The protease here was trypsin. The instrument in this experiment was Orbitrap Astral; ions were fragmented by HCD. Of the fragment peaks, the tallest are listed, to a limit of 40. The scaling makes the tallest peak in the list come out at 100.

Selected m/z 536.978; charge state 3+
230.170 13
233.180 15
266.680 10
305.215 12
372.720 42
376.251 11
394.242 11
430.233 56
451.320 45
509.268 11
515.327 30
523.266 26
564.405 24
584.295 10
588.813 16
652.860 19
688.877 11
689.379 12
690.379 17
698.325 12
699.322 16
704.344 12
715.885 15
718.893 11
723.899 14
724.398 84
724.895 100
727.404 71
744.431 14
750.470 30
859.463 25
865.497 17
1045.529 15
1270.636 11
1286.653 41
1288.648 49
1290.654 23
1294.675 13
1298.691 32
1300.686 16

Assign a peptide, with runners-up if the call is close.
[TMTpro]-ARPDDGELK[TMTpro]
Confidence in the match: 99%

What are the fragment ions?
266.680 is b2++, 305.215 is cleaved tag, 372.720 is b4++, 376.251 is b1, 430.233 is b5++, 451.320 is y1, 515.327 is b2-NH3, 523.266 is b7++, 564.405 is y2, 727.404 is b4-NH3, 744.431 is b4, 750.470 is y4, 859.463 is b5, 865.497 is y5, 1045.529 is b7